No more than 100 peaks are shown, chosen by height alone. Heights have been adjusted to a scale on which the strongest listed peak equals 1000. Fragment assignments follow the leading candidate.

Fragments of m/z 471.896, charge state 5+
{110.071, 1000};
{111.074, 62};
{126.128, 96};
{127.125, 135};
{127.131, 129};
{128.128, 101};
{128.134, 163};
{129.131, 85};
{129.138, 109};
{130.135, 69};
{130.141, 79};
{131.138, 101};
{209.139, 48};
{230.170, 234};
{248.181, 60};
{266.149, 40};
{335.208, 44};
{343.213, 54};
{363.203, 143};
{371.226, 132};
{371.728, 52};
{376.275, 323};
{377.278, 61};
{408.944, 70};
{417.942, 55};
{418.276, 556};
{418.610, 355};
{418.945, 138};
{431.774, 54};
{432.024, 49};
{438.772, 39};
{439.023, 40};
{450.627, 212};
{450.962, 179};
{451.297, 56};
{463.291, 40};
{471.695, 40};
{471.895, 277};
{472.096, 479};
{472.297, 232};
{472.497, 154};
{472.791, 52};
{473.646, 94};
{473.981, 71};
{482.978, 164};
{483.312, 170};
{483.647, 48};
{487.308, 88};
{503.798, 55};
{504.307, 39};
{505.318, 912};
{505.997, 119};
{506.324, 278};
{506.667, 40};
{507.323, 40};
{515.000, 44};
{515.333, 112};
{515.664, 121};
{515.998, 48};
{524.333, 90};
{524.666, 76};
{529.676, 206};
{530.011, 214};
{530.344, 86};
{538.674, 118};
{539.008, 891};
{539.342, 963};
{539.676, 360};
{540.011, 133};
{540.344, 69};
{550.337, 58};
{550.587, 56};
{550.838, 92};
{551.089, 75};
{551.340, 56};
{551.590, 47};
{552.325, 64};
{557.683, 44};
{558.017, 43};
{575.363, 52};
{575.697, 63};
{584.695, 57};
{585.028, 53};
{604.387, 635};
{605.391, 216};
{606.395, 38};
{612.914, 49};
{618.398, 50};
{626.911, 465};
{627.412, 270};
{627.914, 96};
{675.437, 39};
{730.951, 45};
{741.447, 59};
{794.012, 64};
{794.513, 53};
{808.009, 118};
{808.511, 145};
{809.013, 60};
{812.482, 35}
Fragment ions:
* 376.275 = y1
* 505.318 = y2
* 604.387 = y3
* 741.447 = y4
* 371.226 = y4²⁺
* 812.482 = y5
* 503.798 = y7²⁺
* 552.325 = y8²⁺
* 730.951 = y9²⁺
* 557.683 = y11³⁺
* 343.213 = b4²⁺
* 626.911 = b7²⁺
* 418.276 = b7³⁺
* 675.437 = b8²⁺
* 450.627 = b8³⁺
* 482.978 = b9³⁺
* 515.333 = b10³⁺
* 808.009 = b11²⁺
* 539.008 = b11³⁺
* 584.695 = b12³⁺
* 487.308 = y2-H2O
* 618.398 = b7-NH3²⁺
* 471.895 = parent⁵⁺
* 266.149 = internal PPA
* 363.203 = internal PPPA
* 110.071 = immonium H
* 230.170 = whole tag
* 126.128 = tag reporter
* 127.125 = tag reporter
* 127.131 = tag reporter
* 128.128 = tag reporter
* 128.134 = tag reporter
* 129.131 = tag reporter
* 129.138 = tag reporter
* 130.135 = tag reporter
* 130.141 = tag reporter
* 131.138 = tag reporter
* 111.074 = immonium H+i
* 371.728 = y4²⁺+i
* 377.278 = y1+i
* 418.610 = b7³⁺+i
* 418.945 = b7³⁺+2i
* 450.962 = b8³⁺+i
* 451.297 = b8³⁺+2i
* 472.096 = parent⁵⁺+i
* 472.297 = parent⁵⁺+2i
* 472.497 = parent⁵⁺+3i
* 483.312 = b9³⁺+i
* 483.647 = b9³⁺+2i
* 506.324 = y2+i
* 507.323 = y2+2i
* 515.664 = b10³⁺+i
* 515.998 = b10³⁺+2i
* 539.342 = b11³⁺+i
* 539.676 = b11³⁺+2i
* 540.011 = b11³⁺+3i
* 558.017 = y11³⁺+i
* 585.028 = b12³⁺+i
* 605.391 = y3+i
* 606.395 = y3+2i
* 627.412 = b7²⁺+i
* 627.914 = b7²⁺+2i
* 808.511 = b11²⁺+i
* 809.013 = b11²⁺+2i
Peptide: [TMT6plex]-RPTTPIK[TMT6plex]PPPAHVEK[TMT6plex]
Conf.: 0.99
Elemental formula: C100[13C]12H186N25[15N]3O26 | Species: Homo sapiens | Order not fixed by the main ion series: R1-T4, P5-I6

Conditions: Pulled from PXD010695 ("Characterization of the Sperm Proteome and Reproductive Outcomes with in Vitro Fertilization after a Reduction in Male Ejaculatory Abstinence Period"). The sample material stems from Homo sapiens. Recorded for this sample: material: sperm from semen; clinical group: normal. Cleavage enzyme: trypsin. The instrument in this experiment was Orbitrap Fusion; ions were fragmented by HCD.